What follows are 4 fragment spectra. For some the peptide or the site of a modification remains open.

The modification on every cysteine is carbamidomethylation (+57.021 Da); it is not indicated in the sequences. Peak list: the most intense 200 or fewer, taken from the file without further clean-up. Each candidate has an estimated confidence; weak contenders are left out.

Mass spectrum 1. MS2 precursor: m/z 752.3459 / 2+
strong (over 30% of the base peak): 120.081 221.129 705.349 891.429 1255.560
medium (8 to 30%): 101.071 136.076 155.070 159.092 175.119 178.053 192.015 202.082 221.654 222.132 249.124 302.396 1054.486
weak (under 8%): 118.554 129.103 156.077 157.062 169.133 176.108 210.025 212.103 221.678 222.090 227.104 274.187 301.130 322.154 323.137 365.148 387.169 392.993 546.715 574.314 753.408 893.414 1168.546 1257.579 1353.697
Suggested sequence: TFSNYWMNWVR 99%
Interpreted peaks: [(120.081, "F immonium"), (136.076, "Y immonium"), (159.092, "W immonium"), (175.119, "y1+"), (202.082, "internal-SN"), (221.129, "a2+"), (249.124, "b2+"), (274.187, "y2+"), (301.130, "internal-NW"), (365.148, "internal-SNY"), (574.314, "y4+"), (705.349, "y5+"), (891.429, "y6+"), (1054.486, "y7+"), (1168.546, "y8+"), (1255.560, "y9+")]

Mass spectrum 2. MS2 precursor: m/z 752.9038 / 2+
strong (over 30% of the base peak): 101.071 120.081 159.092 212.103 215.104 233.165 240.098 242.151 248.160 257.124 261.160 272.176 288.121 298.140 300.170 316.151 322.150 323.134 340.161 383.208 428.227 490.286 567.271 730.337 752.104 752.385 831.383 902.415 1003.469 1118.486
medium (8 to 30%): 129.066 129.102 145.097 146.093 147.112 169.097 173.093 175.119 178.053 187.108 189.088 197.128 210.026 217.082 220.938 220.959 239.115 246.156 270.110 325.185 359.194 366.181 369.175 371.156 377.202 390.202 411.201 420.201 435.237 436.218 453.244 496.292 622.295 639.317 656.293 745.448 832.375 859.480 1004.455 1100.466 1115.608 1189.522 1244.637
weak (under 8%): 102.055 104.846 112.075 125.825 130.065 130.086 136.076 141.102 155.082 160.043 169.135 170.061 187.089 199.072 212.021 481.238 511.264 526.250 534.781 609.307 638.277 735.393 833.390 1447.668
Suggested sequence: FLEQQNK(fo)VLETK 75%
Interpreted peaks: [(101.071, "Q immonium"), (102.055, "E immonium"), (120.081, "F immonium"), (129.102, "y1-H2O+"), (130.086, "y1-NH3+"), (147.112, "y1+"), (233.165, "a2+"), (248.160, "y2+"), (261.160, "b2+"), (359.194, "y3-H2O+"), (377.202, "y3+"), (390.202, "b3+"), (490.286, "y4+"), (745.448, "y6+"), (859.480, "y7+"), (1115.608, "y9+"), (1244.637, "y10+")]

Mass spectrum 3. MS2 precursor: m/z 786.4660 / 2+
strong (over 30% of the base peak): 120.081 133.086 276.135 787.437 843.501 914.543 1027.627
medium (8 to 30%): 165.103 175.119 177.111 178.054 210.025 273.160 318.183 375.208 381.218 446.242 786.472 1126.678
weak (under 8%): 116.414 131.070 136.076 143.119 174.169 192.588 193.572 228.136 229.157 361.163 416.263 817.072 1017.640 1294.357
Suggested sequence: FQAVVALAVGRLAD(me)K 20%; FQAVVALAVGR(me)LADK 15%
Same sequence; the site is what is uncertain.
Interpreted peaks (top candidate): [(120.081, "F immonium"), (228.136, "internal-AVG"), (276.135, "b2+"), (446.242, "b4+"), (786.472, "prec++"), (843.501, "y8+"), (1027.627, "y10+"), (1126.678, "y11+")]

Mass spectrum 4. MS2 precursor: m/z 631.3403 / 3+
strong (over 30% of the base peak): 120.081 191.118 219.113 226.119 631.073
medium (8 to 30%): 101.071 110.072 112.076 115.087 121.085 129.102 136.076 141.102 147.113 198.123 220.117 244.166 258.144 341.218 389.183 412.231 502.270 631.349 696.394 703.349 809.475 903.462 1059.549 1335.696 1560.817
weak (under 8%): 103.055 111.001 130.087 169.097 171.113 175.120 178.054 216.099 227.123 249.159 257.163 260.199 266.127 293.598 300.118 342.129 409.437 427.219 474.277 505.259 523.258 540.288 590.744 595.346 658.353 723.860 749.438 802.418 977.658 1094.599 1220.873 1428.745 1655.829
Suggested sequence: FALPQYLK(fo)TVYQHQK 90%
Interpreted peaks: [(101.071, "Q immonium"), (110.072, "H immonium"), (120.081, "F immonium"), (121.085, "F immonium isotope"), (129.102, "y1-H2O+"), (130.087, "y1-NH3+"), (136.076, "Y immonium"), (147.113, "y1+"), (191.118, "a2+"), (198.123, "internal-PQ-CO"), (219.113, "b2+"), (220.117, "b2+ isotope"), (226.119, "internal-PQ"), (227.123, "internal-PQ isotope"), (257.163, "y2-H2O+"), (258.144, "y2-NH3+"), (389.183, "internal-PQY"), (412.231, "y3+"), (523.258, "y4-NH3+"), (540.288, "y4+"), (595.346, "b10++"), (658.353, "internal-PQYLK(fo)"), (703.349, "y5+"), (723.860, "y11-NH3++"), (802.418, "y6+"), (903.462, "y7+"), (1059.549, "y8+"), (1335.696, "y10+"), (1560.817, "y12+")]

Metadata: In terms of species, the sample is from Homo sapiens. Cleaved with trypsin. Analysis was carried out on Orbitrap Fusion. Charge deconvolution was applied to those fragments whose charge was readable.